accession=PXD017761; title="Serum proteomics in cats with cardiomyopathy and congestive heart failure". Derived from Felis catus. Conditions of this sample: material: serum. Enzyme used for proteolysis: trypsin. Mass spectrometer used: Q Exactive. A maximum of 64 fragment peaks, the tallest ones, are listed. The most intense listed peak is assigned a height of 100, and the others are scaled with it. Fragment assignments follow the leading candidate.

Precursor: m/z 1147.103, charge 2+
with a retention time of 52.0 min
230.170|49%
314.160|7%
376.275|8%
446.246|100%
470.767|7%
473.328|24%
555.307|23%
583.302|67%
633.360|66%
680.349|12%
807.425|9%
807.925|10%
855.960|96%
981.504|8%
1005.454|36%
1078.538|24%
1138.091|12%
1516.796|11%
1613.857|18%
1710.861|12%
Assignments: y1 at 376.275; y2 at 473.328; y3 at 633.360; y6 at 1005.454; y9 at 1516.796; y10 at 1613.857; y10(2+) at 807.425; y11(2+) at 855.960; b2 at 446.246; b3 at 583.302; b4 at 680.349; a3 at 555.307; precursor-H2O(2+) at 1138.091; tag ion at 230.170; y10(2+) 13C at 807.925
Likeliest peptide: (+229.16)-TDHPPGPK(+229.16)PC(+57.02)DC(+57.02)PK(+229.16), probability 99%
Mods: a TMT 6/10/11-plex tag on the N-terminus, a TMT 6/10/11-plex tag on K8, carbamidomethylation on C10, carbamidomethylation on C12 and a TMT 6/10/11-plex tag on K14
Chemical formula: C91[13C]12H164N23[15N]3O28S2
Intensity explained: 90%
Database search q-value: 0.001
Precursor neutral mass: 2292.191 Da